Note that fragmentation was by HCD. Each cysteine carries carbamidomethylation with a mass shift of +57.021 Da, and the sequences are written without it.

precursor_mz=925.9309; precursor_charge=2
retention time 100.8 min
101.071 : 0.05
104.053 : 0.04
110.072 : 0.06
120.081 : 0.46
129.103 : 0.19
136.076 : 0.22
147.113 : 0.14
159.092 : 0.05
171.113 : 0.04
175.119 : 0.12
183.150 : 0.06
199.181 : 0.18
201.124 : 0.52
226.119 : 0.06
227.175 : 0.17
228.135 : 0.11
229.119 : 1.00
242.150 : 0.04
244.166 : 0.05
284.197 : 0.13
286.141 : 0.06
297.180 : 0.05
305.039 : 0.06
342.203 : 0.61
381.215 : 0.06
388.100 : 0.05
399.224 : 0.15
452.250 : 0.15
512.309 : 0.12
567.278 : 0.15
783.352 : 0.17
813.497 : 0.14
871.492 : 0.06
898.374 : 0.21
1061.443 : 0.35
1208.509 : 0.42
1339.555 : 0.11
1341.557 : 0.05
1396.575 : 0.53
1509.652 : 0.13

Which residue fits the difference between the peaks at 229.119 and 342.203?
Between the peaks lies a gap of 113.084, matching leucine or isoleucine (L/I), for which the residue mass is 113.084.

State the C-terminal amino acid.
Lysine (K)

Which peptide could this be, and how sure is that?
DILLGMFYDTDDASFK (confidence 0.99)

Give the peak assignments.
229.12 (b2) | 342.20 (b3) | 1396.58 (y12) | 201.12 (a2) | 120.08 (immonium F) | 1208.51 (y10) | 1061.44 (y9) | 136.08 (immonium Y) | 898.37 (y8) | 129.10 (y1-H2O) | 199.18 (IL-CO internal) | 783.35 (y7) | 227.18 (IL internal) | 452.25 (y4) | 567.28 (y5) | 147.11 (y1) | 1509.65 (y13) | 284.20 (LLG internal) | 512.31 (b5) | 1339.56 (y11) | 381.22 (y3) | 104.05 (immonium M) | 171.11 (LG internal)